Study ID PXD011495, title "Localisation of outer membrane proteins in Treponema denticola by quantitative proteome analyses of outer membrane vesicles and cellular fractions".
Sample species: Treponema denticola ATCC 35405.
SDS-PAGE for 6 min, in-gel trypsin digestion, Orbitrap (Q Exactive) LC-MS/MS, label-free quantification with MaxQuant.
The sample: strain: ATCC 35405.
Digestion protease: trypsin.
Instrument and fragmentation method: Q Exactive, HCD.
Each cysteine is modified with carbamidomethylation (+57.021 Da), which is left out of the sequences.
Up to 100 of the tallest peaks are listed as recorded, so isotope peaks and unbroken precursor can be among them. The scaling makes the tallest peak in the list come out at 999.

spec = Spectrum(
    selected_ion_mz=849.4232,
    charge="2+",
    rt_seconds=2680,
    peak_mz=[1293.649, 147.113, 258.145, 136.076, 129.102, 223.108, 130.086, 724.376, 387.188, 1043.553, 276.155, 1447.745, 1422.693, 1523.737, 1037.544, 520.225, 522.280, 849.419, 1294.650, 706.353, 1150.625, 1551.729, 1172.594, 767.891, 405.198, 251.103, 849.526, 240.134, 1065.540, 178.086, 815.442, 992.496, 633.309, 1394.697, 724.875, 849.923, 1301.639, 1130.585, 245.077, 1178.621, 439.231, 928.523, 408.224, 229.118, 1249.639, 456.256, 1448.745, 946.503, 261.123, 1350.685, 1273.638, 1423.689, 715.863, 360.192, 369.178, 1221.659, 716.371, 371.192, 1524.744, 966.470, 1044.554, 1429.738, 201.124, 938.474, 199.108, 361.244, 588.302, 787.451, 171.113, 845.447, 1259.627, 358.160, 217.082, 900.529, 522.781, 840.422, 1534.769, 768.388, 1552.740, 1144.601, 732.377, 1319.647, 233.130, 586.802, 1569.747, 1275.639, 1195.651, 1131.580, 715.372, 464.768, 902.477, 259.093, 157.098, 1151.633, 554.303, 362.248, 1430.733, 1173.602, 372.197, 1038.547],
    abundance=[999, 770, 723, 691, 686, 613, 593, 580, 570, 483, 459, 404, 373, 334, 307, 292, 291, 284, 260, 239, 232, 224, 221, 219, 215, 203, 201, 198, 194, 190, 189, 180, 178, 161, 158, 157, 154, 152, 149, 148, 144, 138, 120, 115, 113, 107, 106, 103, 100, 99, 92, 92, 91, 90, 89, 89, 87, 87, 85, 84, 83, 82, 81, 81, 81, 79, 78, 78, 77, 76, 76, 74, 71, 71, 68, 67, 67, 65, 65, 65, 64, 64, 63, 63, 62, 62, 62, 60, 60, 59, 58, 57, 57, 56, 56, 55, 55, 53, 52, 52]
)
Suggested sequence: YSPTTRPYVLDEEK - 0.99
Elemental formula: C76H116N18O26 | Theoretical neutral mass: 1696.8308 Da | Error: +0.6 ppm | Intensity explained: 78% | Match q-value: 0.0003 | Protein's organism: Treponema denticola
Peaks accounted for: [(1293.649, "b11"), (147.113, "y1"), (258.145, "y2-H2O"), (136.076, "imm Y"), (129.102, "y1-H2O"), (223.108, "a2"), (130.086, "y1-NH3"), (724.376, "y12++"), (387.188, "y3-H2O"), (276.155, "y2"), (1447.745, "y12"), (1422.693, "b12"), (1523.737, "a13"), (1037.544, "a9"), (520.225, "y4"), (849.419, "parent++"), (1294.650, "b11 isotope"), (706.353, "b6"), (1150.625, "a10"), (1551.729, "b13"), (767.891, "y13++"), (405.198, "y3"), (251.103, "b2"), (1065.540, "b9"), (992.496, "y8"), (633.309, "y5"), (1394.697, "a12"), (724.875, "y12++ isotope"), (849.923, "parent++ isotope"), (1130.585, "y9-H2O"), (245.077, "DE internal"), (1178.621, "b10"), (229.118, "LD internal"), (1249.639, "y10"), (456.256, "PTTR internal"), (1448.745, "y12 isotope"), (261.123, "PY internal"), (1350.685, "y11"), (1423.689, "b12 isotope"), (715.863, "y12-NH3++"), (360.192, "PYV internal"), (716.371, "PTTRPY internal"), (1524.744, "a13 isotope"), (966.470, "b8"), (1429.738, "y12-H2O"), (201.124, "LD-CO internal"), (938.474, "a8"), (199.108, "PT internal"), (588.302, "PYVLD internal"), (171.113, "PT-CO internal"), (358.160, "LDE internal"), (217.082, "DE-CO internal"), (840.422, "parent-H2O++"), (1534.769, "y13"), (768.388, "y13++ isotope"), (1552.740, "b13 isotope"), (732.377, "y6"), (233.130, "PY-CO internal"), (1275.639, "b11-H2O"), (1131.580, "y9-H2O isotope"), (715.372, "y12-H2O++"), (259.093, "EE internal"), (1151.633, "a10 isotope"), (1430.733, "y12-H2O isotope"), (1038.547, "a9 isotope")]